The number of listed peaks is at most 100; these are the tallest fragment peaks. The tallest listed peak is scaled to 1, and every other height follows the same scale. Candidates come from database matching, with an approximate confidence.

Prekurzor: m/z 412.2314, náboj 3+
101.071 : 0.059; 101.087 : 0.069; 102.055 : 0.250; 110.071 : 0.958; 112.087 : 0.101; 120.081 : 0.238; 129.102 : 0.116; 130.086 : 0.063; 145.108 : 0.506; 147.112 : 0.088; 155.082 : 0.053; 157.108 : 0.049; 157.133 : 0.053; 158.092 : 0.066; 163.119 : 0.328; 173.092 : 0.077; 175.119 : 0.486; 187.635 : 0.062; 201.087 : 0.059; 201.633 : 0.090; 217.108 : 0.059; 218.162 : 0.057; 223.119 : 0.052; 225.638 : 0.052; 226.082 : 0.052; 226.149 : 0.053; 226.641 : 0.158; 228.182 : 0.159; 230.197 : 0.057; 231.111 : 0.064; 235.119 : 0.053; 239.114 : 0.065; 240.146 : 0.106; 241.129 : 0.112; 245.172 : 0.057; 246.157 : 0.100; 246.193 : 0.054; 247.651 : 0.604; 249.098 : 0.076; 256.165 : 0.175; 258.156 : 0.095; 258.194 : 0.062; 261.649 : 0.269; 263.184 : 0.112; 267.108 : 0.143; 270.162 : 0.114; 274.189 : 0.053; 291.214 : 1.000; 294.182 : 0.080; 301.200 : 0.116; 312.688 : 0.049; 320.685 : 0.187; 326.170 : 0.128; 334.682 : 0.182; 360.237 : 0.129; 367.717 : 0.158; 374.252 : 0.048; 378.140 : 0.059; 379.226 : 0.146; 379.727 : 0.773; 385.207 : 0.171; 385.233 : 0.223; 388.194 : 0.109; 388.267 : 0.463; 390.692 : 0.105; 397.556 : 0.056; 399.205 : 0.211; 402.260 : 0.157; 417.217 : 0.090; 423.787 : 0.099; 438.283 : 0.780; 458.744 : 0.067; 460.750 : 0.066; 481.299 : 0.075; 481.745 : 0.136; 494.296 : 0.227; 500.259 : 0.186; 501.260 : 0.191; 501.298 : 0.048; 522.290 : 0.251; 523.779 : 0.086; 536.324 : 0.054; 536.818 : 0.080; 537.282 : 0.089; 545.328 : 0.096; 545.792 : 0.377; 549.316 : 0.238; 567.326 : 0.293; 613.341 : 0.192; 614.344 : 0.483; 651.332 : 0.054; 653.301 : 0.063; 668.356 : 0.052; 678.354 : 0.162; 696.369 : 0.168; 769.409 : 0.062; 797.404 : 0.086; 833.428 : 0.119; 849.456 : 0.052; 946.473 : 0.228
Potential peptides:
- [iTRAQ4plex]-TRHEEFK[iTRAQ4plex] (99%)
Mass error: +1.1 ppm
Matched intensity: 43%
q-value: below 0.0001
From protein: Nucleobindin-2 (Nucb2, P81117)
Position in protein: 172-178
Taxon: Mus musculus
Order taken from the database: none
Marked peaks:
102.06	immonium E
110.07	immonium H
112.09	immonium R-NH3
120.08	immonium F
145.11	intact tag
201.63	b(2)++
218.16	a(1)
246.16	b(1)
261.65	b(3)-NH3++
270.16	b(3)++
274.19	y(1)-NH3
291.21	y(1)
326.17	b(4)-NH3++
334.68	b(4)++
385.23	b(2)-NH3
390.69	b(5)-NH3++
399.21	b(5)++
402.26	b(2)
417.22	y(5)++
438.28	y(2)
522.29	b(3)-NH3
549.32	y(3)-H2O
567.33	y(3)
651.33	b(4)-NH3
668.36	b(4)
678.35	y(4)-H2O
696.37	y(4)
769.41	a(5)
797.40	b(5)
833.43	y(5)

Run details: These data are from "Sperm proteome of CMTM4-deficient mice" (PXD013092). The specimen is from Mus musculus. The sample: material: sperm; itraq mix: Cmtm4 knockout and wild type. Enzymatic digestion was performed using trypsin. Run on Q Exactive.